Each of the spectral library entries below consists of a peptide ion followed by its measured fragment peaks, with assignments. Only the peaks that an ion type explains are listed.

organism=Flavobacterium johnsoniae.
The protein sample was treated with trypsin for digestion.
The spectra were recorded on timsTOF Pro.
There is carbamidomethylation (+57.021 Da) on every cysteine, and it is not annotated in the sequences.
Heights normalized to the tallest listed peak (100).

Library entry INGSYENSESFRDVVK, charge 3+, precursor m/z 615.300
[407.156, 4] int YEN, [533.783, 2] y9^2, [609.292, 2] precursor-H2O^3, [771.867, 2] y13-NH3^2
[850.469, 5] y7, [856.888, 1] y15-H2O^2, [1180.603, 9] y10, [1291.626, 3] y11-H2O
[1309.635, 25] y11, [1559.744, 17] y13, [1599.723, 5] y14-NH3, [1616.766, 100] y14
[1712.792, 3] y15-H2O, [1713.782, 23] y15-NH3, [1730.802, 71] y15
Estimated confidence: 99%

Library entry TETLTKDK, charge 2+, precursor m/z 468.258
[215.137, 2] int TL, [230.150, 1] int TK, [231.098, 3] b2, [262.139, 4] y2
[293.677, 1] y5-H2O^2, [314.132, 2] b3-H2O, [332.151, 4] b3, [390.237, 5] y3
[408.726, 1] y7-H2O^2, [459.252, 2] precursor-H2O^2, [473.268, 6] y4-H2O, [491.283, 26] y4
[586.355, 3] y5-H2O, [604.367, 21] y5, [687.410, 5] y6-H2O, [688.393, 11] y6-NH3
[705.416, 100] y6, [789.397, 4] b7, [816.454, 9] y7-H2O, [834.452, 9] y7
[935.509, 25] precursor
Estimated confidence: 99%

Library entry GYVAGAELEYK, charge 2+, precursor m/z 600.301
[310.179, 20] y2, [439.221, 9] y3, [501.255, 9] b6-H2O, [535.241, 9] int ELEY
[552.299, 34] y4, [663.323, 20] y5-H2O, [681.344, 12] y5, [752.368, 13] y6
[809.409, 100] y7, [880.444, 95] y8, [979.507, 20] y9
Estimated confidence: 99%

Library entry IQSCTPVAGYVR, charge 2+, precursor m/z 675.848
[329.179, 21] b3, [422.740, 18] y8-H2O^2, [472.187, 18] b4-NH3, [494.271, 20] y4
[548.285, 41] y5-NH3, [573.235, 15] b5-NH3, [664.373, 23] y6, [761.428, 79] y7
[862.465, 16] y8, [1022.508, 20] y9, [1109.540, 100] y10
Estimated confidence: 99%

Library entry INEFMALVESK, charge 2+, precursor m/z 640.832
[340.152, 8] b3-NH3, [345.181, 11] y3-H2O, [357.178, 24] b3, [363.184, 16] y3
[391.164, 11] int NEF, [462.254, 28] y4, [487.217, 17] b4-NH3, [504.247, 9] b4
[518.259, 4] y9-H2O^2, [575.339, 39] y5, [646.381, 64] y6, [689.295, 14] b6-NH3
[777.415, 100] y7, [819.416, 9] b7, [906.460, 5] y8-H2O, [918.478, 4] b8
[924.487, 78] y8, [1053.537, 96] y9, [1167.577, 59] y10
Estimated confidence: 99%